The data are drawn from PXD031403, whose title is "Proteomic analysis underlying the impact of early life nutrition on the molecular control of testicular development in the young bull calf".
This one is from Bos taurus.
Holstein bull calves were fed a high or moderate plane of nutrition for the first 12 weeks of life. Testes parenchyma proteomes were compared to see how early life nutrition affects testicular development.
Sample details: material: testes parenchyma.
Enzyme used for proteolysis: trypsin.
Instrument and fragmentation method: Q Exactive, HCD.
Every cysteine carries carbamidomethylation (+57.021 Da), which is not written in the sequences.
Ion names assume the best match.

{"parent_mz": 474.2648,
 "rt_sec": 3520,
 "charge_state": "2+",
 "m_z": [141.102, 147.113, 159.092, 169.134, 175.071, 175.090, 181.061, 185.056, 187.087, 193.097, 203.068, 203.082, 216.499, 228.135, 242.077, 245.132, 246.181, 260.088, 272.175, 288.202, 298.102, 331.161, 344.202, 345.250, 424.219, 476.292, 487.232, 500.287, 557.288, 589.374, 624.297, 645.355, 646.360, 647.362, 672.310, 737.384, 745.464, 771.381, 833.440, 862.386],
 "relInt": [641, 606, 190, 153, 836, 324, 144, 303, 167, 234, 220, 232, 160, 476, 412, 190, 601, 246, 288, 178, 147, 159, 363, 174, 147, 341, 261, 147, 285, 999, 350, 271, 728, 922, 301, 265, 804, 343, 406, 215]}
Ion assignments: 147.113 -> y1, 175.071 -> a2, 185.056 -> b2-H2O, 203.068 -> b2, 242.077 -> b3-H2O, 246.181 -> y2, 260.088 -> b3, 344.202 -> internal-VLM, 345.250 -> y3, 476.292 -> y4, 589.374 -> y5, 745.464 -> y7
Likeliest peptide: DSGVLMVVK (prob. 99%)
Precursor mass error: -0.7 ppm
Share of listed intensity explained: 42%
Backbone bonds with an ion: 7 of 8
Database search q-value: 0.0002
Protein match: COX assembly mitochondrial protein homolog (CMC1, Q3SZM6)
Position in protein: 44-52
Organism: Bos taurus
Measured neutral mass: 946.515 Da
Residues whose order the peaks leave open: D1-S2